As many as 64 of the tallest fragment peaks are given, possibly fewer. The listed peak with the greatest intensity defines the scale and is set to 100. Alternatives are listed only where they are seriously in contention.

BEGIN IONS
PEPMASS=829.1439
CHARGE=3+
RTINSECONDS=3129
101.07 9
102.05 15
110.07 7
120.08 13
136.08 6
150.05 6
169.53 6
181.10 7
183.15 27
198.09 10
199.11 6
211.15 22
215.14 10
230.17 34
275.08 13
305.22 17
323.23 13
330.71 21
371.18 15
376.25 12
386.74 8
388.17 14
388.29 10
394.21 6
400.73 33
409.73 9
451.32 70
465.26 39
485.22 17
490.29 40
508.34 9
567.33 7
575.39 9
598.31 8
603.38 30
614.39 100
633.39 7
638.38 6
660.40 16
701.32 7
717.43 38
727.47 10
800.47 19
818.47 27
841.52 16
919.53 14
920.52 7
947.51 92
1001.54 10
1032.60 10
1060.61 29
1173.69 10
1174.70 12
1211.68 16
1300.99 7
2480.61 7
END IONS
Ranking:
* [TMTpro]-ANLGGTEILTPLC[Carbamidomethyl]NIYK[TMTpro] 99%
Molecular formula: C99[13C]14H187N23[15N]4O32S; Mass error: +7.7 ppm; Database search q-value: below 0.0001; Source protein: von Willebrand factor A domain-containing protein 5A (Vwa5a, Q99KC8); Residues: 362-378; Taxon: Mus musculus
Peaks accounted for: 451.32 y1; 614.39 y2; 727.47 y3; 841.52 y4; 1001.54 y5; 1211.68 y7; 376.25 b1; 490.29 b2; 603.38 b3; 660.40 b4; 717.43 b5; 818.47 b6; 947.51 b7; 1060.61 b8; 1173.69 b9; 800.47 b6-H2O; 575.39 a3; 919.53 a7; 1032.60 a8; 181.10 internal-TP-H2O; 183.15 internal-PL-CO; 199.11 internal-TP; 211.15 internal-PL; 215.14 internal-LT; 275.08 internal-C[Carbamidomethyl]N; 371.18 internal-PLC[Carbamidomethyl]; 388.17 internal-LC[Carbamidomethyl]N; 485.22 internal-PLC[Carbamidomethyl]N; 598.31 internal-PLC[Carbamidomethyl]NI; 102.05 imm E; 136.08 imm Y; 305.22 intact tag; 1174.70 b9+i

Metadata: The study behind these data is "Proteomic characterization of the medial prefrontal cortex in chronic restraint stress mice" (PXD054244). The sample was taken from Mus musculus. Recorded for this sample: material: medial prefrontal cortex. Cleavage enzyme: trypsin. Run on Orbitrap Fusion Lumos.